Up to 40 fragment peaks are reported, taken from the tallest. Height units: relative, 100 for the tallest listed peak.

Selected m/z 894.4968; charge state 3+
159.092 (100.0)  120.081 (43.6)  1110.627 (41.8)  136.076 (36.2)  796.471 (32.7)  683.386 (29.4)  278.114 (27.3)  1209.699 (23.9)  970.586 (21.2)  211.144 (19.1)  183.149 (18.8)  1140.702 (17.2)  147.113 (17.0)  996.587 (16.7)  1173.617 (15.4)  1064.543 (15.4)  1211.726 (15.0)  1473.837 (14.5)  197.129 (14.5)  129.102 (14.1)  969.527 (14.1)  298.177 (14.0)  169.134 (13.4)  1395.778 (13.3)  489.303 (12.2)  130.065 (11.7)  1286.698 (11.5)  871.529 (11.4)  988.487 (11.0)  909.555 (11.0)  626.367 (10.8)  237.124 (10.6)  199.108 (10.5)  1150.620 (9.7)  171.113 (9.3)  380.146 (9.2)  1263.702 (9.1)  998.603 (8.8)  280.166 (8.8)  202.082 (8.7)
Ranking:
#1 VPTITTDLAGFGLWVNSILGHAGTLK [0.99]
Modifications: none; Theoretical neutral mass: 2680.4588 Da; Precursor mass error: +3.6 ppm; Matched intensity: 65%; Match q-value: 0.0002
Fragment ions:
159.092 (100.0)(imm. W)  120.081 (43.6)(imm. F)  1110.627 (41.8)(y11)  136.076 (36.2)(unknown)  796.471 (32.7)(y8)  683.386 (29.4)(y7)  278.114 (27.3)(unknown)  1209.699 (23.9)(y12)  970.586 (21.2)(unknown)  211.144 (19.1)(unknown)  183.149 (18.8)(unknown)  1140.702 (17.2)(unknown)  147.113 (17.0)(y1)  996.587 (16.7)(y10)  1173.617 (15.4)(b12)  1064.543 (15.4)(unknown)  1211.726 (15.0)(unknown)  1473.837 (14.5)(unknown)  197.129 (14.5)(b2)  129.102 (14.1)(y1-H2O)  969.527 (14.1)(b10)  298.177 (14.0)(b3)  169.134 (13.4)(a2)  1395.778 (13.3)(y13)  489.303 (12.2)(y5)  130.065 (11.7)(unknown)  1286.698 (11.5)(b13)  871.529 (11.4)(unknown)  988.487 (11.0)(unknown)  909.555 (11.0)(y9)  626.367 (10.8)(y6)  237.124 (10.6)(unknown)  199.108 (10.5)(internal-PT)  1150.620 (9.7)(unknown)  171.113 (9.3)(internal-GL)  380.146 (9.2)(unknown)  1263.702 (9.1)(unknown)  998.603 (8.8)(unknown)  280.166 (8.8)(b3-H2O)  202.082 (8.7)(internal-NS)

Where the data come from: Protein cleavage by trypsin. The peptide ions were fragmented by HCD; the mass spectrometer was Q Exactive HF.